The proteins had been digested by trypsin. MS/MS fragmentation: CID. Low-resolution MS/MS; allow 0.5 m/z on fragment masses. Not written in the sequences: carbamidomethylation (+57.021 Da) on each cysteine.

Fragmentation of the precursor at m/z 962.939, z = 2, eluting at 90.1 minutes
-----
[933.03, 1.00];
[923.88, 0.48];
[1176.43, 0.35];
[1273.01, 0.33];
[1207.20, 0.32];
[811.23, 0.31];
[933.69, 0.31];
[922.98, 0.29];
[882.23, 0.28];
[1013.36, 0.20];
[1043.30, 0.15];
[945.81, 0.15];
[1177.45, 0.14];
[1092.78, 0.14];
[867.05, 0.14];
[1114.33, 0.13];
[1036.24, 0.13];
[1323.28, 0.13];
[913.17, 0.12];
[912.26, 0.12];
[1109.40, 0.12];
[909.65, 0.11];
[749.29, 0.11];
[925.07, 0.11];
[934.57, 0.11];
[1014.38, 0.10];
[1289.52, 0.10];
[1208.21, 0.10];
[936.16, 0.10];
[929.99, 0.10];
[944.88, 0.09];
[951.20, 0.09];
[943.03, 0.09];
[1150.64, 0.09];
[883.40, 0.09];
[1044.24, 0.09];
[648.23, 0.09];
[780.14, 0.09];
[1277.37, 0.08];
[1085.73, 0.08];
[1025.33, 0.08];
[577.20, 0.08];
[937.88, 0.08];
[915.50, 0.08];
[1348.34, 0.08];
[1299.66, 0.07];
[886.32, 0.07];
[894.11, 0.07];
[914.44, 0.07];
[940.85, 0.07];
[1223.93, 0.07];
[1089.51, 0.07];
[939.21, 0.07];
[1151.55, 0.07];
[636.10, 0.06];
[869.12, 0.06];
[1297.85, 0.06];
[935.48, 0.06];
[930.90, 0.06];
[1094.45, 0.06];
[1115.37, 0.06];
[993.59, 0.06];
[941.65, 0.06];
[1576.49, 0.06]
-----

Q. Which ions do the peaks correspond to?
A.
- 577.20: y5
- 648.23: y6
- 811.23: y7
- 882.23: y8
- 1013.36: y9
- 1176.43: y10
- 1289.52: y11
- 636.10: b5
- 749.29: b6
- 912.26: b7
- 1043.30: b8
- 1114.33: b9
- 1277.37: b10
- 1348.34: b11
- 1576.49: b13
- 894.11: b7-H2O
- 1025.33: b8-H2O
- 883.40: y8 M+1
- 1014.38: y9 M+1
- 1044.24: b8 M+1
- 1115.37: b9 M+1
- 1177.45: y10 M+1

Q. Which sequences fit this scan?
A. LDEDYLYMAYADIMAK
Confidence: 0.99
Lower-ranked matches: n/a

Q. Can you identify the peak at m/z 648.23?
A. m/z 648.23 is y6: the last 6 residues (ADIMAK), charge 1+.